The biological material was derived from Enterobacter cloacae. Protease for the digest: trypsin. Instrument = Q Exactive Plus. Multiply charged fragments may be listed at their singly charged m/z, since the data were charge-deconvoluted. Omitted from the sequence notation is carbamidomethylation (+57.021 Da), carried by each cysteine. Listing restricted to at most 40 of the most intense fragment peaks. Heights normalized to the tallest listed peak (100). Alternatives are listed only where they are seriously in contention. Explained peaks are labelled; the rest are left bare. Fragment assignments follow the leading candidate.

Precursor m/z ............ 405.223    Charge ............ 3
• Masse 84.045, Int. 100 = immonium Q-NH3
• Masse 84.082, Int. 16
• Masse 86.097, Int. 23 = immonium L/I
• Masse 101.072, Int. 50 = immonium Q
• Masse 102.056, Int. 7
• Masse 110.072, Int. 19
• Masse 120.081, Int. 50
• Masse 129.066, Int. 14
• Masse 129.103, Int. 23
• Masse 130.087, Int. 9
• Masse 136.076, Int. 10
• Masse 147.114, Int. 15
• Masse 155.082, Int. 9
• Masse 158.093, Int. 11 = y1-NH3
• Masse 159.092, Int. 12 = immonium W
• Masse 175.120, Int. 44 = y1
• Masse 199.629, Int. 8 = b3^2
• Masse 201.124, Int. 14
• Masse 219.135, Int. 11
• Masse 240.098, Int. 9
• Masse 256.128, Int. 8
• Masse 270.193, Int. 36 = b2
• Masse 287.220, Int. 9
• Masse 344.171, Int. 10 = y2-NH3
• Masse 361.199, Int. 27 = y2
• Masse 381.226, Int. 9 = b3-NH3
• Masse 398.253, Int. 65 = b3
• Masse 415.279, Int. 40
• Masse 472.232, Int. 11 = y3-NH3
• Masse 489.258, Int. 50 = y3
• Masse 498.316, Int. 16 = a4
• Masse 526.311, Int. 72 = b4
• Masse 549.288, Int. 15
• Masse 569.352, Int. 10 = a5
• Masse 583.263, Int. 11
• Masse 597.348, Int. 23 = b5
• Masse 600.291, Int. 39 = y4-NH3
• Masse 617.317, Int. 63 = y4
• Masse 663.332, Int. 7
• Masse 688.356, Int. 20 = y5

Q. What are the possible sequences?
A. RLQQAQQWR (99%)

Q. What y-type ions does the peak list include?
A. y1, y2, y3, y4 and y5.

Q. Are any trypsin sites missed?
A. The missed-cleavage count is 1, with no cut after R1.

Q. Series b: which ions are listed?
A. b2, b3, b4 and b5.

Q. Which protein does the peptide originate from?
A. Ribosomal RNA large subunit methyltransferase I (rlmI, A0A4Q2E6P0), residues 82 to 90.